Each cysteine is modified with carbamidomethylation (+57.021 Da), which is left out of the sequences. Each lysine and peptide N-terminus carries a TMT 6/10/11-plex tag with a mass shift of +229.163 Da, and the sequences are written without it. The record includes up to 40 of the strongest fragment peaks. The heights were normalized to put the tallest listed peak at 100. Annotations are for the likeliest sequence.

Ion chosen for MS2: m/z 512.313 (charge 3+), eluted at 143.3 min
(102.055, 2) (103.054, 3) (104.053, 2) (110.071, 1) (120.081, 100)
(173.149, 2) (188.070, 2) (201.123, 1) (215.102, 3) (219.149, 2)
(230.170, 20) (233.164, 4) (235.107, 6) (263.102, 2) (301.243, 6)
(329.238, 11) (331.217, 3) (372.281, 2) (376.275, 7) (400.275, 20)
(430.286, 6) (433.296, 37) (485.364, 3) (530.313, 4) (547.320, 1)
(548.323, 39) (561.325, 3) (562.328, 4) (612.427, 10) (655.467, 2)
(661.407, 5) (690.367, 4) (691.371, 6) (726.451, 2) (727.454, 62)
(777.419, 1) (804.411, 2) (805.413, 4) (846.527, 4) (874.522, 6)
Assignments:
* 376.28 = y_1
* 433.30 = y_2
* 548.32 = y_3
* 661.41 = y_4
* 329.24 = b_1
* 400.28 = b_2
* 612.43 = b_4
* 727.45 = b_5
* 874.52 = b_6
* 530.31 = y_3-H2O
* 301.24 = a_1
* 372.28 = a_2
* 485.36 = a_3
* 846.53 = a_6
* 215.10 = int(VD)
* 235.11 = int(DF-CO)
* 263.10 = int(DF)
* 120.08 = imm. F
* 230.17 = intact tag
Peptide call: VALVDFLDGK
Confidence: near certain
Runners-up: none found
Modifications: only the fixed ones; Theoretical neutral mass: 1533.9172 Da; Matched intensity: 86%; Bonds covered: 8 of 9; Source protein: Superkiller complex protein 3 (Skic3, F8VPK0); Order taken from the database: L3-V4

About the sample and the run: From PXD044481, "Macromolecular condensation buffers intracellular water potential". In terms of species, the sample is from Mus musculus. Sample conditions: material: primary lung fibroblasts; tmt channels: control, hypoosmotic, hyperosmotic, low temperature, high temperature (duplicates) mixed in one run. Enzyme used for proteolysis: trypsin. Instrument used: Q Exactive. Fragmentation used: HCD.